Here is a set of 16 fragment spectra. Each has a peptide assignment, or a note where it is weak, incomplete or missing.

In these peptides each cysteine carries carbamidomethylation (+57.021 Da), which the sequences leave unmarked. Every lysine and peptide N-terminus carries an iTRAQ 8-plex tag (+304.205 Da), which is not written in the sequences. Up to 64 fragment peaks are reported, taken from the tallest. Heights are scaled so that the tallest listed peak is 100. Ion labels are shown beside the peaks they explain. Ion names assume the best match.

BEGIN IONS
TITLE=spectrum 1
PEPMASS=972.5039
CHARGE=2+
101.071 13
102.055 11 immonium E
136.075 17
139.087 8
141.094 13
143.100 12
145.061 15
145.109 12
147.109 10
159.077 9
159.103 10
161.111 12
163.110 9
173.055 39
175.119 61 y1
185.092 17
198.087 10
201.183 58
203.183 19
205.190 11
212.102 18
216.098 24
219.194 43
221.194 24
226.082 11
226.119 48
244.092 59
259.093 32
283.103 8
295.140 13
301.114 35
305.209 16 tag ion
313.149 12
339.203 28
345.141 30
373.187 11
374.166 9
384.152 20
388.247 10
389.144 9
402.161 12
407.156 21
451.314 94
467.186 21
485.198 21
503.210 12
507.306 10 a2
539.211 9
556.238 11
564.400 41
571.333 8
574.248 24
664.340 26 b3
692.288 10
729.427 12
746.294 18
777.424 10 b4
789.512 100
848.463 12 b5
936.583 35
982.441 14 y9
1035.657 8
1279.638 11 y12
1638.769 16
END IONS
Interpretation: TEEIALGCGTIGFDR selected as M+1, moderate

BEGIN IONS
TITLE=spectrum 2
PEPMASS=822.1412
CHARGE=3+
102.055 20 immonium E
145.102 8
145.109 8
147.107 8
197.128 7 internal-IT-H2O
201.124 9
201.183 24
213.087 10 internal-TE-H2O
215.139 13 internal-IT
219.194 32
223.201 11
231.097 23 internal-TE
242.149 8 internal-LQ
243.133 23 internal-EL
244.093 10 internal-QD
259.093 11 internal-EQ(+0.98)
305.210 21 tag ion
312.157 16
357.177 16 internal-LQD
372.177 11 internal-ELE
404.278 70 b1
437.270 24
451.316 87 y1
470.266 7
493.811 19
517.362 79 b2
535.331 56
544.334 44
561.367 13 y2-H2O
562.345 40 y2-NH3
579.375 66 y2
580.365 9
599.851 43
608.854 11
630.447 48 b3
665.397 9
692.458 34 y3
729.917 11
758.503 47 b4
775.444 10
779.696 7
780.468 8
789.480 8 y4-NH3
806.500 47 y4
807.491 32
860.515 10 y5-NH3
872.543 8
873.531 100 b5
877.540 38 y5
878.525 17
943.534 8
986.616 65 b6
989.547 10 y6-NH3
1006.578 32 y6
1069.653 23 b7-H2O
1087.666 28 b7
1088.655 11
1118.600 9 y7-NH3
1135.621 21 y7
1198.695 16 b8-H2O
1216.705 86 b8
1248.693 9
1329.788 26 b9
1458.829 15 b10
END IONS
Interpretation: VILQDITELEQ(+0.98)ANLQK, high; else VILQDITELEQAN(+0.98)LQK, very low
Mods: deamidation on Q11 | Theoretical neutral mass: 2463.4046 Da | Precursor mass error: -1.1 ppm | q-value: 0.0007 | Protein's organism: Phaeodactylum tricornutum

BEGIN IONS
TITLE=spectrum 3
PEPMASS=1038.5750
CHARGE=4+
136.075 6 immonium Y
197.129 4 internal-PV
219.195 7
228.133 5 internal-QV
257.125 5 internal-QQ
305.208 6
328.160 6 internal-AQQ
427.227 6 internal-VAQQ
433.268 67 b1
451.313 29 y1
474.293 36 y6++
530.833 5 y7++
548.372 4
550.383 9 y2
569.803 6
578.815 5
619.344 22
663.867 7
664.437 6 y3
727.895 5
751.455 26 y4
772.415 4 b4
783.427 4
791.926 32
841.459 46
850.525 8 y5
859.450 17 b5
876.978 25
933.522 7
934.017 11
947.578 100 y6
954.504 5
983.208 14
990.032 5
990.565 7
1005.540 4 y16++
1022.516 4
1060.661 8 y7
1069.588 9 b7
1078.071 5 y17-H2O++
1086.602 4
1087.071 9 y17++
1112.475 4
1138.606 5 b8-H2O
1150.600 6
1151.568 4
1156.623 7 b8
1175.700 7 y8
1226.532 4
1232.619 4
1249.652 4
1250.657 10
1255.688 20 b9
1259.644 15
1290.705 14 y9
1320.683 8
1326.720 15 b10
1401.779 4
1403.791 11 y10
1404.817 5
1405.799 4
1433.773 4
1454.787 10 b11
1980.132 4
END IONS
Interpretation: QPQNSPLSVAQQVALIYTGIN(+0.98)GYLDDLPVSNVK, low; else QPQNSPLSVAQQVALIYTGINGYLDDLPVSNVK selected as M+1, low
Protein's organism: Phaeodactylum tricornutum

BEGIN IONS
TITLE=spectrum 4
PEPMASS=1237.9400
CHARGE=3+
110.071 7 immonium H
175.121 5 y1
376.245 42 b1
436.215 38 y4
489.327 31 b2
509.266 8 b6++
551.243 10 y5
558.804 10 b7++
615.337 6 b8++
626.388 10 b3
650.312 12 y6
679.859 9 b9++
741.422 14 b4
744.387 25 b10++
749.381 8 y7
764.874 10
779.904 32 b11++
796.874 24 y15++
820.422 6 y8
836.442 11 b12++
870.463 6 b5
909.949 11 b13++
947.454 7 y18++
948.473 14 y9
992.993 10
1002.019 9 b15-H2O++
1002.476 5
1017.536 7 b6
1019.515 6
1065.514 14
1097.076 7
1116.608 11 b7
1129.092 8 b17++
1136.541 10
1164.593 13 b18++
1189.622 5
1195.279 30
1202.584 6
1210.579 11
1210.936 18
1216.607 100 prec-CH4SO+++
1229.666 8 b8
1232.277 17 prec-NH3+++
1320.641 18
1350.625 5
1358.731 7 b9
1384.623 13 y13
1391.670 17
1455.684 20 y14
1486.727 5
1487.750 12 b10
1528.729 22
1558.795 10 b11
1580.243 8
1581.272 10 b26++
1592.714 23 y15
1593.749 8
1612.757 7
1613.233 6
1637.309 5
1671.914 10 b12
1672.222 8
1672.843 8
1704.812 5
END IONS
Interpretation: AIHDEFVIEEALM(+15.99)TTVHAM(+31.99)TATQAVVDSSSR, moderate

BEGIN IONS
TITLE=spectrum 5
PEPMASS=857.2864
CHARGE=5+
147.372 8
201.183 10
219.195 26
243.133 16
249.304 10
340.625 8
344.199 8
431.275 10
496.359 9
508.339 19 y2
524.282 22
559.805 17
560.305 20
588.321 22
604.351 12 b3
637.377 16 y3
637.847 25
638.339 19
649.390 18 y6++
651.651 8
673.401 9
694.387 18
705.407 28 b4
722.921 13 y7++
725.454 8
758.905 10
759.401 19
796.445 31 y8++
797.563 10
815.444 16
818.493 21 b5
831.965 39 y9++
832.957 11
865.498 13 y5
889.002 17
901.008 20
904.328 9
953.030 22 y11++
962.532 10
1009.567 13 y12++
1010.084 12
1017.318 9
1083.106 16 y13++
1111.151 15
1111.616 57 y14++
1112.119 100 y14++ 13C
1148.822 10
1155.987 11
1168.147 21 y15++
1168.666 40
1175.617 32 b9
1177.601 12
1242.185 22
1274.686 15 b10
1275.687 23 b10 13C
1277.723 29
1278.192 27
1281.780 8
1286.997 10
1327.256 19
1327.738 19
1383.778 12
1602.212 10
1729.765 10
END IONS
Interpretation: ALDTINDAGVLQIVAFIGFLELAFM(+15.99)KEVEGK selected as M+2, low; else ALDTINDAGVLQ(+0.98)IVAFIGFLELAFM(+15.99)KEVEGK selected as M+1, low
Protein's organism: Phaeodactylum tricornutum

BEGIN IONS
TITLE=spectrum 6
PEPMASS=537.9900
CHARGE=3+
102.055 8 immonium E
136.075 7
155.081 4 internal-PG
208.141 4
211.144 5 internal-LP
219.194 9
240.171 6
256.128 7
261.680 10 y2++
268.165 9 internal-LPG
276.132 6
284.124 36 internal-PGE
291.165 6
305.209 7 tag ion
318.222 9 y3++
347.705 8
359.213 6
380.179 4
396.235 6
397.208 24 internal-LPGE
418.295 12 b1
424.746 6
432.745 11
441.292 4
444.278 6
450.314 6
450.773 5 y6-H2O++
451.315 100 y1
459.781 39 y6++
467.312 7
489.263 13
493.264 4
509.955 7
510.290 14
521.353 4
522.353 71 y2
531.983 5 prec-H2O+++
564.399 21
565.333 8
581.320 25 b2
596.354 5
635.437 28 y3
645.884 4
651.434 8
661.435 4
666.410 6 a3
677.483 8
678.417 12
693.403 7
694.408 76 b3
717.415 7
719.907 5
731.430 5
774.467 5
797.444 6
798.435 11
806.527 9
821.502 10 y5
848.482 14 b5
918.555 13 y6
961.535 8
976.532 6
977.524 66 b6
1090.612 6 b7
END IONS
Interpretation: LM(+31.99)LPGELAK, high
Mods: dioxidation on M2 | Theoretical neutral mass: 1610.9527 Da | Precursor mass error: -2.8 ppm | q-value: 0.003 | Protein's organism: Phaeodactylum tricornutum

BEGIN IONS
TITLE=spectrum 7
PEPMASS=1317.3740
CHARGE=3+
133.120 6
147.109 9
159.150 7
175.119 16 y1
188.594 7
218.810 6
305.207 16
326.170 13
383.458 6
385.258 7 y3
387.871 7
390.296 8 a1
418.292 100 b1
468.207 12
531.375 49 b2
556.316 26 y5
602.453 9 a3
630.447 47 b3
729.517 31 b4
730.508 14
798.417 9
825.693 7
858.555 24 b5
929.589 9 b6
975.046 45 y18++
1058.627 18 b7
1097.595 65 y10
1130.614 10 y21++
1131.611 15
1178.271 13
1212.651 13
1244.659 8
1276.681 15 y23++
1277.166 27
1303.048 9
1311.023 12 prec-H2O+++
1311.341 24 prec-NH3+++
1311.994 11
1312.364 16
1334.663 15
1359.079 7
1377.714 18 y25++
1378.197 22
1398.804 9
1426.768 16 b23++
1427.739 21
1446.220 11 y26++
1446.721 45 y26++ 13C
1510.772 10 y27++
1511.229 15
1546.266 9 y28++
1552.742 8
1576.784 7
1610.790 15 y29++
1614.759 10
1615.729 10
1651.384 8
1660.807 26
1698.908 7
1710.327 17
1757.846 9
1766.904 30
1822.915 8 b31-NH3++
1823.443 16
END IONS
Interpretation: IIVVEAEHSDEYPVDTVIRPVADGLELEGNPIR selected as M+1, high
Mods: only the fixed ones | Theoretical neutral mass: 3948.0787 Da | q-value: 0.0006 | Protein's organism: Phaeodactylum tricornutum

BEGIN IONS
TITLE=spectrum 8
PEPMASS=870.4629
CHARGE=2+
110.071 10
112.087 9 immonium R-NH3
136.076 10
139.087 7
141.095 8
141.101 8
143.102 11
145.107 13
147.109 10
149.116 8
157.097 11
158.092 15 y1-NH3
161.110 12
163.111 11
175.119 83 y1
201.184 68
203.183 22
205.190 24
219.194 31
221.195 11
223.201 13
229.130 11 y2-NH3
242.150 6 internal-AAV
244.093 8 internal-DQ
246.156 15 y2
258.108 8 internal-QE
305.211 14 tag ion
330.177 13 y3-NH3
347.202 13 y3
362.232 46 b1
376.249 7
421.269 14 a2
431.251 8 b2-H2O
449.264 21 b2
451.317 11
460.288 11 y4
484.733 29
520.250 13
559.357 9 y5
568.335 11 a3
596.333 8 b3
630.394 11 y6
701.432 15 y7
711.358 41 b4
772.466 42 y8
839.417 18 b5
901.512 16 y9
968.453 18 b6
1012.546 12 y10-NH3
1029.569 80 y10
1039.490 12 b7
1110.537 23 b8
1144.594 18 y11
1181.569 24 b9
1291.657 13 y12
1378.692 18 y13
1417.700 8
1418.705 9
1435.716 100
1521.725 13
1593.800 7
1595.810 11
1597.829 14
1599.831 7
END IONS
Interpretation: GSFDQEAAAVLTAR, very high
Mods: only the fixed ones | Theoretical neutral mass: 1738.9157 Da | Precursor mass error: -2.5 ppm | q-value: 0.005 | Protein's organism: Phaeodactylum tricornutum | Cleavage: one end was not made by the enzyme

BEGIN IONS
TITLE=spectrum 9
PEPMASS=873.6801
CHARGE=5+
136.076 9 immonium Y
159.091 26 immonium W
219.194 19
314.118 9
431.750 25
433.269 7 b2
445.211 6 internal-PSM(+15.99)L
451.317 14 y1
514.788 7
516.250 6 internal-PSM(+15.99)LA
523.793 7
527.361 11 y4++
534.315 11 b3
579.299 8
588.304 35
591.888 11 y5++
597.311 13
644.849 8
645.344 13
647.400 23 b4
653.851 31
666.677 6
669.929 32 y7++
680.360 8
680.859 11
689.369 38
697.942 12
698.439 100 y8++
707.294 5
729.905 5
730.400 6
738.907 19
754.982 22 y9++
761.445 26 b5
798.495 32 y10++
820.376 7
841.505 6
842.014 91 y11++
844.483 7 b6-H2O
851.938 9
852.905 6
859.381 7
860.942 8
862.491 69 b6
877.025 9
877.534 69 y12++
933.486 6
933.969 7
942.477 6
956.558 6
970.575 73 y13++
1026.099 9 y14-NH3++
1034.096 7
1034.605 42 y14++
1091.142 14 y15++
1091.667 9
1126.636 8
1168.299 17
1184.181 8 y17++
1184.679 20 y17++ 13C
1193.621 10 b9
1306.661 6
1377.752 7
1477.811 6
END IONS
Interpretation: GATINTPSM(+15.99)LAVEDYIDALQWASSIGGVEGLKK selected as M+1, very high
Mods: oxidation on M9 | Theoretical neutral mass: 4362.3549 Da | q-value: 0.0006 | Protein's organism: Phaeodactylum tricornutum

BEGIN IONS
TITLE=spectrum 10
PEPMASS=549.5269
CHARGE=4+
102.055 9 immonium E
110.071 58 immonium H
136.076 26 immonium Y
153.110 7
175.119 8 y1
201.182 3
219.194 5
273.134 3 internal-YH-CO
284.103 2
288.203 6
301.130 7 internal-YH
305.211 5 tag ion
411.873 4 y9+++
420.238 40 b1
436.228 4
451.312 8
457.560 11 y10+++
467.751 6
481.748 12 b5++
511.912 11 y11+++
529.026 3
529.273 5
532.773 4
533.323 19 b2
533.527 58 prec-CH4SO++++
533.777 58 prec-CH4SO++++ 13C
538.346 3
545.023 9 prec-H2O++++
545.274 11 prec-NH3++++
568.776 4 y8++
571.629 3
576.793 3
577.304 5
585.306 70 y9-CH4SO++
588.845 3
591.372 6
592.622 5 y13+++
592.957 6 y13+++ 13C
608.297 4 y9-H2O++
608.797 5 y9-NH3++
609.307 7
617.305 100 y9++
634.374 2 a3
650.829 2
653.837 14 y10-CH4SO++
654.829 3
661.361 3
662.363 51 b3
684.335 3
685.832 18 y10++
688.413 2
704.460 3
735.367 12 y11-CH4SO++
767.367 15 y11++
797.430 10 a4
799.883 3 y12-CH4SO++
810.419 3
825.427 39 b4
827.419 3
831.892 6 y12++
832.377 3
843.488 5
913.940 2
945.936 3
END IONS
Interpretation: DLEYHPLRDEM(+15.99)W(+15.99)VR, low; else DLEYHP(+15.99)LRDEM(+15.99)WVR, very low

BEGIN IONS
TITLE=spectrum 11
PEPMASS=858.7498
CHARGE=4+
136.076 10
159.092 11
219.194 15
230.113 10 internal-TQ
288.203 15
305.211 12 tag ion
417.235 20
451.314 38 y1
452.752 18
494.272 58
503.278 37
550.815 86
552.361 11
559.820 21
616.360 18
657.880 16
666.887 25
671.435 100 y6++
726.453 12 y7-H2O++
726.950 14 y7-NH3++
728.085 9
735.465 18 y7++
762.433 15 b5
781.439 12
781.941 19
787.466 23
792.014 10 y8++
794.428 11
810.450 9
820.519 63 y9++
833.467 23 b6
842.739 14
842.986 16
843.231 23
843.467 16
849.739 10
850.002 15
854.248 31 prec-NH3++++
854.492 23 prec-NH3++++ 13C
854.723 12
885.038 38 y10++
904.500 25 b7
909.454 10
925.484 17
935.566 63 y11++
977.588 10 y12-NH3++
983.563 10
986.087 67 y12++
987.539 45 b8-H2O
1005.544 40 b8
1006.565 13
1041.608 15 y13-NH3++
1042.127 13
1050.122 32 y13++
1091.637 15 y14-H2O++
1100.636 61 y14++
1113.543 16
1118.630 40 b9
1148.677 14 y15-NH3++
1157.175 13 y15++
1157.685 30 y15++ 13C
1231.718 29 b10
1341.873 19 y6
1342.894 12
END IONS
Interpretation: DIGTAAATILTQTTEGLQPFLTKK selected as M+1, very high
Mods: only the fixed ones | Theoretical neutral mass: 3429.9851 Da | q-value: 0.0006 | Protein's organism: Phaeodactylum tricornutum

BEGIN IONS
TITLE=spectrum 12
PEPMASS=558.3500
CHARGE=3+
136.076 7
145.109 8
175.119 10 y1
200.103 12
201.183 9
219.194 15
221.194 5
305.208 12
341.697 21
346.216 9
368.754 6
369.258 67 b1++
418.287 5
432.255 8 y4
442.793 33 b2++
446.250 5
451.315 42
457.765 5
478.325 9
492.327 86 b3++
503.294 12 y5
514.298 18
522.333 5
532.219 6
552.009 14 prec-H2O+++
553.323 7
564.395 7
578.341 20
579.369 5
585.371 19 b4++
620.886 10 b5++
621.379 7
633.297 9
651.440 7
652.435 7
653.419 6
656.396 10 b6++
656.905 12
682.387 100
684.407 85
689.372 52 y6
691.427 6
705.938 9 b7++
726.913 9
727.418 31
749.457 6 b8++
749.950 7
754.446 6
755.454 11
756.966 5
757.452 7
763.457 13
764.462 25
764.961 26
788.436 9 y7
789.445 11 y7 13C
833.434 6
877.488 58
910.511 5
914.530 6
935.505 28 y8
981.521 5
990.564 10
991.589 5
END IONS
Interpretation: KFVWAAVSR selected as M+1, very high
Mods: only the fixed ones | Theoretical neutral mass: 1671.0082 Da | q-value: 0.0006 | Protein's organism: Phaeodactylum tricornutum

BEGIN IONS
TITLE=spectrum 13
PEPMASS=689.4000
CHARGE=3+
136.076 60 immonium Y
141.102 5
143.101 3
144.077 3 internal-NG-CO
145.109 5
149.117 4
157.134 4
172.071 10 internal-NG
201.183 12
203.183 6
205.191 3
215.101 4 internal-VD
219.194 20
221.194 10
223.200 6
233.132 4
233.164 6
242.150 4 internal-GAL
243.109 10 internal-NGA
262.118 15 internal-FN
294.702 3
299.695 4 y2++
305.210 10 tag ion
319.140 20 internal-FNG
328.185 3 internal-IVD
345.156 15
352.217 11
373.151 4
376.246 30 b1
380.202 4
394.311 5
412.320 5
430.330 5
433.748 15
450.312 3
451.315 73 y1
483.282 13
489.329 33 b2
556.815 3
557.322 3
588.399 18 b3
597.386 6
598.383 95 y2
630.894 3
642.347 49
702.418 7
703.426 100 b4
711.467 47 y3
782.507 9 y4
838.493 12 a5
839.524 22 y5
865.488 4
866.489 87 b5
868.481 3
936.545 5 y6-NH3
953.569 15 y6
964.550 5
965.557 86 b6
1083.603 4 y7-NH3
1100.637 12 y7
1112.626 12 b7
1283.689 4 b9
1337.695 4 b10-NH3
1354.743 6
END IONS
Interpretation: AIVDYVFNGALFK selected as M+1, very high
Mods: only the fixed ones | Theoretical neutral mass: 2064.1869 Da | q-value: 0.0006 | Protein's organism: Phaeodactylum tricornutum

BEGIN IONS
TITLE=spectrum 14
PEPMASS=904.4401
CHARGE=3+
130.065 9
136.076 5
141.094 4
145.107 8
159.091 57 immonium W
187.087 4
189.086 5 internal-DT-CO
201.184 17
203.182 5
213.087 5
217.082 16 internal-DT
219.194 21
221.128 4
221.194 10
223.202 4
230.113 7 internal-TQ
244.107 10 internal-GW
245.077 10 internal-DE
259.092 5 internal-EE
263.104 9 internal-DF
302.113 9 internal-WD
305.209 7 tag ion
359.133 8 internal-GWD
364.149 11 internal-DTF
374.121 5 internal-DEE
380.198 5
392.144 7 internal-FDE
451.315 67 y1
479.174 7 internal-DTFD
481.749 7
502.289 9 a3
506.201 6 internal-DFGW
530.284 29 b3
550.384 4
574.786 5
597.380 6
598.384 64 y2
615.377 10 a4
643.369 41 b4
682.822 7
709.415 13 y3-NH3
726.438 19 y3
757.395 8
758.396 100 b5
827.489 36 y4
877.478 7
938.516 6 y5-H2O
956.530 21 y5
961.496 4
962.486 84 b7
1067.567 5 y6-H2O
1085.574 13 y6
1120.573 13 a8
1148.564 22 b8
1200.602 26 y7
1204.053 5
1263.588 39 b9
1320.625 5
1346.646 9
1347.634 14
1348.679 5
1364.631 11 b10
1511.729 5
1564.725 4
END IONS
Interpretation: N(-17.03)GAIDFGWDTFDEETQFK, moderate

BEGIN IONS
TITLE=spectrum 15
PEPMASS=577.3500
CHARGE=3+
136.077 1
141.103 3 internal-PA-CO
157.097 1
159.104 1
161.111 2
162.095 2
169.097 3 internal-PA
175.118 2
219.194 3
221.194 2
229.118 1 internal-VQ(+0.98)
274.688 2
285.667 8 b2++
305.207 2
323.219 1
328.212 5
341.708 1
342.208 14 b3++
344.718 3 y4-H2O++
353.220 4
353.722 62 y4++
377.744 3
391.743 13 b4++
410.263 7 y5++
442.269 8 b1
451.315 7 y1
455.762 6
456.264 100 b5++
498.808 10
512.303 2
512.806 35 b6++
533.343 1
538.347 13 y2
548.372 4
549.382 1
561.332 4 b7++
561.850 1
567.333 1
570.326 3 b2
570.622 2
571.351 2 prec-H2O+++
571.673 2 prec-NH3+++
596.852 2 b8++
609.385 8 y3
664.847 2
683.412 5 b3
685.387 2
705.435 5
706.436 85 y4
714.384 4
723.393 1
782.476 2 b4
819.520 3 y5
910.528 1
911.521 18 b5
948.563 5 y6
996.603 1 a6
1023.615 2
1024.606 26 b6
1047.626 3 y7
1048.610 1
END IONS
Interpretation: HQIVQ(+0.98)IPASK, very high
Mods: deamidation on Q5 | Theoretical neutral mass: 1729.0348 Da | Precursor mass error: -3.8 ppm | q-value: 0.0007 | Protein's organism: Phaeodactylum tricornutum

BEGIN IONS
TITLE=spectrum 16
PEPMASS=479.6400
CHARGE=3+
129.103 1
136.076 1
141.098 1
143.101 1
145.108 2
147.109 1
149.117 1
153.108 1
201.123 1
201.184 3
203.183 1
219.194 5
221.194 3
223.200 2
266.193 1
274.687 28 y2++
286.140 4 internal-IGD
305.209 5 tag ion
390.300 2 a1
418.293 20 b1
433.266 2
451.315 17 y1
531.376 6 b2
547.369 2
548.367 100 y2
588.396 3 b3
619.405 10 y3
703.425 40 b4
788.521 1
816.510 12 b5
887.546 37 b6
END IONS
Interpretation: LIGDIAPK selected as M+2, very high
Mods: only the fixed ones | Theoretical neutral mass: 1433.9067 Da | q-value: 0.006 | Protein's organism: Phaeodactylum tricornutum

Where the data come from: Species sampled: Phaeodactylum tricornutum. Protease: trypsin. Measurements were performed with LTQ Orbitrap Velos as the instrument.